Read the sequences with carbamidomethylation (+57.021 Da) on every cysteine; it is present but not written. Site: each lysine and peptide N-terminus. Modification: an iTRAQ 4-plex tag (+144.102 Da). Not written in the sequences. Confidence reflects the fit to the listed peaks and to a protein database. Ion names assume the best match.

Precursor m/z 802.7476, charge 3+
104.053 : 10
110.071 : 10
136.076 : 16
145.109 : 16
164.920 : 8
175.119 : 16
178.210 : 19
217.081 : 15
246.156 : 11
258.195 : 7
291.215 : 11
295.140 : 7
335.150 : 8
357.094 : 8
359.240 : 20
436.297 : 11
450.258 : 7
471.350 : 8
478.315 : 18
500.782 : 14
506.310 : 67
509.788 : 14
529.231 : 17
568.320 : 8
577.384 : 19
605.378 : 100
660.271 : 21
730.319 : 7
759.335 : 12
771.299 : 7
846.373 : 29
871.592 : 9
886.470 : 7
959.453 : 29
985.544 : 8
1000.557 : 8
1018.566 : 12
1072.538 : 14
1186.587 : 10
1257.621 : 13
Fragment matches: 605.378 is b4 | 506.310 is b3 | 959.453 is y8 | 846.373 is y7 | 660.271 is y5 | 359.240 is b2 | 577.384 is a4 | 478.315 is a3 | 529.231 is y4 | 145.109 is tag ion | 175.119 is y1 | 1072.538 is y9 | 1257.621 is y11 | 759.335 is y6 | 1018.566 is b8 | 246.156 is b1 | 1186.587 is y10 | 110.071 is immonium H | 104.053 is immonium M | 1000.557 is b8-H2O | 335.150 is y2
Candidate peptides: {"TLFVPTNTMANLISVMGHCR": "very high"}
Explained intensity: 70%
Protein match: L-threonine aldolase (Tha1, Q6XPS7)
Position in protein: 91-110
Species: Mus musculus
Observed mass: 2405.221 Da
Order taken from the database: P5-T8, G17-H18

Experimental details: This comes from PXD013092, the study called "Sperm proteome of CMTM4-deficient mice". Sample source (organism): Mus musculus. Cmtm4 knockout mice made by CRISPR-Cas9 show male infertility. Sperm proteins from pooled knockout and wild-type mice were compared by iTRAQ-labelled quantitative proteomics. Peptides were produced with trypsin as the protease. Spectra from Q Exactive.